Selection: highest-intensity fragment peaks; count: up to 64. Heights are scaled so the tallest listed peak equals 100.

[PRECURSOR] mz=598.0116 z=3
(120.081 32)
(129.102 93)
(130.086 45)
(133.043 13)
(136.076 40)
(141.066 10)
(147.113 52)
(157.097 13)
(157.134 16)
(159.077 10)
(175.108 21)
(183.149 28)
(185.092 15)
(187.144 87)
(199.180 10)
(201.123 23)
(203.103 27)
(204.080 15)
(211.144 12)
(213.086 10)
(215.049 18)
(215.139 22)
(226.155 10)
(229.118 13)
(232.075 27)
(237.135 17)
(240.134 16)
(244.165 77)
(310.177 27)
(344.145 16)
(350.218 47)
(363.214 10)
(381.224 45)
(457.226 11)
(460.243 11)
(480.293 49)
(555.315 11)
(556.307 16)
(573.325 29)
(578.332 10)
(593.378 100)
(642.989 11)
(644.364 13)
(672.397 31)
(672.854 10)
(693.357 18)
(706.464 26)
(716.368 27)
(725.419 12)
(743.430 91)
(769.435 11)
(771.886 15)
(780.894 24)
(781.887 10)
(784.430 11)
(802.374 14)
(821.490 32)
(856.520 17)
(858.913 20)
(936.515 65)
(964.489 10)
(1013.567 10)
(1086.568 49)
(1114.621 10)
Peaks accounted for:
mz,ion
593.378,y5
129.102,y1-H2O
743.430,b7
244.165,y2
936.515,y8
147.113,y1
480.293,y4
1086.568,b10
350.218,internal IVH
130.086,y1-NH3
381.224,y3
821.490,y7
672.397,b6
573.325,b5
203.103,b2
706.464,y6
201.123,internal ID-CO
175.108,a2
237.135,internal VH
856.520,b8
344.145,internal IDD
185.092,b2-H2O
229.118,internal ID
725.419,b7-H2O
460.243,b4
555.315,b5-H2O
457.226,internal IDDI
363.214,b7-H2O^2
226.155,y2-H2O
Call: TTEKIVAIDDIIVHPK [99%]
Modified residues: none | Chemical formula: C81H138N20O25 | Mass error: -0.7 ppm | Intensity explained: 62% | Backbone bonds with an ion: 13 of 15 | Protein match: Prothrombin (f2, A0A8C4GZK5) | Species: Dicentrarchus labrax | Order taken from the database: E3-K4

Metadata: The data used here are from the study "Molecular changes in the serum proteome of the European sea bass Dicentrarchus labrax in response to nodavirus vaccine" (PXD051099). The material is from Dicentrarchus labrax. For digestion, trypsin was used. Spectrometer: Orbitrap Exploris 480.